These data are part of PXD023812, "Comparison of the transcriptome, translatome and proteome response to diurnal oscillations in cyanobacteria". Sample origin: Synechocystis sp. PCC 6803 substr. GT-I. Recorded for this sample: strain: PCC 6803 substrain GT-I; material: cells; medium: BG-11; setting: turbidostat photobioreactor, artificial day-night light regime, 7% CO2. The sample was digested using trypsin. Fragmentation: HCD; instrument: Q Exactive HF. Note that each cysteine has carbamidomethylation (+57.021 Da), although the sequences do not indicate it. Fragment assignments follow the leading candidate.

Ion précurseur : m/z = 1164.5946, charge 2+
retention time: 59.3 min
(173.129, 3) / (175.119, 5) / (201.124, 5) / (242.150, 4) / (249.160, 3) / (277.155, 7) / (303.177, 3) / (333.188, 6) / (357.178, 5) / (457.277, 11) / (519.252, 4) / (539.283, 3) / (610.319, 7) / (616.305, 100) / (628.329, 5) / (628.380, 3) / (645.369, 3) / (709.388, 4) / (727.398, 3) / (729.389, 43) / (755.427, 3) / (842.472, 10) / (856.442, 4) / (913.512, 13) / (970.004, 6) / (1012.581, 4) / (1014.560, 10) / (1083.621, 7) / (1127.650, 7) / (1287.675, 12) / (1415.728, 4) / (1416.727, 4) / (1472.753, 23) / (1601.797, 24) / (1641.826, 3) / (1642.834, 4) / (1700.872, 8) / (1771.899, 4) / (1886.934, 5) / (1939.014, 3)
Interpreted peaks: 175.119 (y1 +R) | 333.188 (y3 +TG) | 519.252 (y5 +GE) | 616.305 (y6 +P) | 729.389 (y7 +L) | 842.472 (y8 +I) | 913.512 (y9 +A) | 1014.560 (y10 +T) | 1127.650 (y11 +L) | 1287.675 (y12 +C) | 1415.728 (y13 +Q) | 1472.753 (y14 +G) | 1601.797 (y15 +E) | 1700.872 (y16 +V) | 1771.899 (y17 +A) | 1886.934 (y18 +D) | 201.124 (b2 +SI) | 628.329 (b6) | 727.398 (b7 +V) | 856.442 (b8 +E) | 539.283 (b5-H2O) | 610.319 (b6-H2O) | 709.388 (b7-H2O) | 173.129 (a2) | 242.150 (LQ internal) | 357.178 (LQD internal) | 1416.727 (y13 iso1)
Potential peptides: {"SILQDAVEGQCLTAILPGETGR": "99%"}
Mods: only the fixed ones
Molecular formula: C98H166N28O35S
Backbone bonds with an ion: 17 of 21
Protein's organism: Synechocystis sp.